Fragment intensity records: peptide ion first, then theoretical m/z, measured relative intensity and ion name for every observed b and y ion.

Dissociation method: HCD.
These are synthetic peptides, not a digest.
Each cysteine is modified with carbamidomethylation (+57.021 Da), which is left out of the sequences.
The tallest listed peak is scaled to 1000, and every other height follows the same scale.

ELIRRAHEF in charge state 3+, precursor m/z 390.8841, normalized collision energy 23
1. 166.0863:287 y1
2. 295.1288:35 y2
3. 370.2323:22 b6(2+)
4. 438.7617:885 b7(2+)
5. 464.7592:135 y7(2+)
6. 503.2831:1000 b8(2+)
7. 521.3013:74 y8(2+)

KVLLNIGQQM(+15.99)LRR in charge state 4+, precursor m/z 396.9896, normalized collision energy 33
1. 175.1190:632 y1
2. 222.6557:18 y3(2+)
3. 228.1707:52 b2
4. 341.2547:446 b3
5. 360.2027:194 y5(2+)
6. 424.2320:240 y6(2+)
7. 444.3041:20 y3
8. 452.7427:1000 y7(2+)
9. 454.3388:280 b4
10. 509.2847:140 y8(2+)
11. 566.3062:34 y9(2+)
12. 568.3817:171 b5
13. 591.3395:21 y4

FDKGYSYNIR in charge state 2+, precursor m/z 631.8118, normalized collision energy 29
1. 175.1190:58 y1
2. 263.1026:52 b2
3. 288.2030:19 y2
4. 391.1976:40 b3
5. 402.2459:32 y3
6. 448.2191:83 b4
7. 500.7642:621 y8(2+)
8. 558.2776:206 y9(2+)
9. 565.3093:68 y4
10. 611.2824:43 b5
11. 652.3413:312 y5
12. 698.3144:17 b6
13. 815.4046:256 y6
14. 861.3777:7 b7
15. 872.4261:1000 y7
16. 975.4207:4 b8
17. 1000.5211:119 y8
18. 1115.5480:33 y9

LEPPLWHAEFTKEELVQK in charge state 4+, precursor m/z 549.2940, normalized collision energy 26
1. 147.1128:15 y1
2. 243.1339:166 b2
3. 275.1714:13 y2
4. 374.2398:6 y3
5. 437.2556:5 y7(2+)
6. 486.9244:1 y12(3+)
7. 487.3239:7 y4
8. 487.7795:6 y8(2+)
9. 526.9365:2 b13(3+)
10. 548.9509:9 y13(3+)
11. 561.3137:19 y9(2+)
12. 586.6456:6 y14(3+)
13. 616.3665:9 y5
14. 618.9965:120 y15(3+)
15. 625.8350:6 y10(2+)
16. 651.3474:1000 y16(3+)
17. 661.3535:17 y11(2+)
18. 729.8830:14 y12(2+)
19. 745.4091:25 y6
20. 789.9012:11 b13(2+)
21. 822.9227:17 y13(2+)
22. 854.4225:2 b14(2+)
23. 873.5040:7 y7
24. 879.4647:8 y14(2+)
25. 927.9911:31 y15(2+)
26. 974.5517:3 y8
27. 1250.6627:1 y10

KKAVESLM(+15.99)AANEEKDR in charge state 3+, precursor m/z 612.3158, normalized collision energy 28
1. 129.1022:563 b2(2+)
2. 175.1190:160 y1
3. 209.6241:19 y3(2+)
4. 257.1972:212 b2
5. 290.1459:36 y2
6. 328.2343:60 b3
7. 338.6667:28 y5(2+)
8. 378.7343:37 b7(2+)
9. 395.6881:74 y6(2+)
10. 418.2408:61 y3
11. 427.3027:60 b4
12. 431.2067:111 y7(2+)
13. 452.2520:119 b8(2+)
14. 466.7253:72 y8(2+)
15. 487.7706:155 b9(2+)
16. 523.2892:129 b10(2+)
17. 540.2429:126 y9(2+)
18. 547.2834:118 y4
19. 556.3453:46 b5
20. 580.3106:77 b11(2+)
21. 596.7850:54 y10(2+)
22. 640.3010:133 y11(2+)
23. 643.3774:32 b6
24. 644.8319:44 b12(2+)
25. 676.3260:107 y5
26. 704.8223:202 y12(2+)
27. 709.3532:17 b13(2+)
28. 754.3565:174 y13(2+)
29. 756.4614:92 b7
30. 789.8751:985 y14(2+)
31. 790.3690:1000 y6
32. 830.9142:96 b15(2+)
33. 853.9225:694 y15(2+)
34. 861.4061:139 y7
35. 903.4968:25 b8
36. 932.4432:164 y8
37. 974.5339:20 b9
38. 1045.5710:35 b10
39. 1079.4786:37 y9

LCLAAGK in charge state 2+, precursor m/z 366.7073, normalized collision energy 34
1. 147.1128:388 y1
2. 204.1343:774 y2
3. 274.1220:616 b2
4. 275.1714:1000 y3
5. 310.1653:37 y6(2+)
6. 346.2085:848 y4
7. 387.2061:149 b3
8. 459.2926:725 y5
9. 619.3232:628 y6

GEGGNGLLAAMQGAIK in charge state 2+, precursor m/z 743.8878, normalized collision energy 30
1. 147.1128:127 y1
2. 187.0713:88 b2
3. 244.0928:50 b3
4. 260.1969:99 y2
5. 301.1143:19 b4
6. 331.2340:21 y3
7. 388.2554:205 y4
8. 516.3140:154 y5
9. 647.3545:229 y6
10. 718.3916:488 y7
11. 789.4287:911 y8
12. 902.5128:1000 y9
13. 1015.5969:176 y10
14. 1072.6183:244 y11
15. 1186.6613:29 y12
16. 1300.7042:62 y14

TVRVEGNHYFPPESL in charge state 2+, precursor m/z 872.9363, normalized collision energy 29
1. 110.0706:30 imm H
2. 132.1019:20 y1
3. 357.2245:15 b3
4. 445.2293:96 y4
5. 447.2330:129 b8(2+)
6. 528.7647:100 b9(2+)
7. 542.2820:1000 y5
8. 585.3355:43 b5
9. 602.2989:145 b10(2+)
10. 650.8253:38 b11(2+)
11. 689.3505:58 y6
12. 756.3999:35 b7
13. 763.8730:44 b13(2+)
14. 807.3890:48 b14(2+)
15. 893.4588:63 b8
16. 1056.5221:142 b9
17. 1203.5906:694 b10

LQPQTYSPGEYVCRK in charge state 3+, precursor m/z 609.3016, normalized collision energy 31
1. 147.1128:60 y1
2. 152.1106:2 y2(2+)
3. 242.1499:382 b2
4. 281.6601:10 y4(2+)
5. 303.2139:12 y2
6. 339.2027:11 b3
7. 363.1918:43 y5(2+)
8. 427.7131:10 y6(2+)
9. 463.2446:72 y3
10. 504.7502:168 y8(2+)
11. 548.2662:123 y9(2+)
12. 562.3130:70 y4
13. 629.7979:62 y10(2+)
14. 680.3217:230 y11(2+)
15. 725.3763:100 y5
16. 744.3510:99 y12(2+)
17. 792.8774:1000 y13(2+)
18. 818.4043:8 b7
19. 854.4189:19 y6
20. 911.4404:49 y7
21. 1008.4931:300 y8
22. 1095.5251:154 y9
23. 1258.5885:77 y10
24. 1359.6361:159 y11
25. 1487.6947:9 y12

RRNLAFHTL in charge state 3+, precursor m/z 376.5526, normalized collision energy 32
1. 132.1019:145 y1
2. 157.1084:43 b2(2+)
3. 214.1299:80 b3(2+)
4. 233.1496:172 y2
5. 270.6719:40 b4(2+)
6. 306.1904:371 b5(2+)
7. 313.2095:22 b2
8. 370.2085:16 y3
9. 379.7246:1000 b6(2+)
10. 427.2524:14 b3
11. 448.2541:393 b7(2+)
12. 498.7780:16 b8(2+)
13. 540.3365:16 b4
14. 611.3736:133 b5
15. 758.4420:238 b6

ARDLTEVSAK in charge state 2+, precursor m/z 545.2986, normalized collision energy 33
1. 147.1128:551 y1
2. 218.1499:403 y2
3. 228.1455:58 b2
4. 305.1819:408 y3
5. 343.1725:67 b3
6. 343.6770:37 b6(2+)
7. 393.2112:17 b7(2+)
8. 404.2504:155 y4
9. 436.7273:89 b8(2+)
10. 456.2565:45 b4
11. 509.7800:20 y9(2+)
12. 533.2930:32 y5
13. 557.3042:127 b5
14. 634.3406:69 y6
15. 686.3468:1000 b6
16. 747.4247:45 y7
17. 785.4152:425 b7
18. 862.4517:116 y8
19. 872.4472:489 b8
20. 943.4843:366 b9

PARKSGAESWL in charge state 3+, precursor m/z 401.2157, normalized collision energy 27
1. 132.1019:1000 y1
2. 169.0972:31 b2
3. 227.1503:14 b4(2+)
4. 318.1812:25 y2
5. 325.1983:31 b3
6. 334.6956:67 b7(2+)
7. 399.2169:266 b8(2+)
8. 442.7329:770 b9(2+)
9. 535.7725:864 b10(2+)
10. 540.3253:31 b5
11. 597.3467:35 b6
12. 668.3839:87 b7
13. 797.4265:213 b8
14. 884.4584:166 b9

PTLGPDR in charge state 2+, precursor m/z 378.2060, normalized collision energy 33
1. 175.1190:403 y1
2. 199.1077:238 b2
3. 387.1987:113 y3
4. 444.2201:654 y4
5. 557.3042:908 y5
6. 658.3519:1000 y6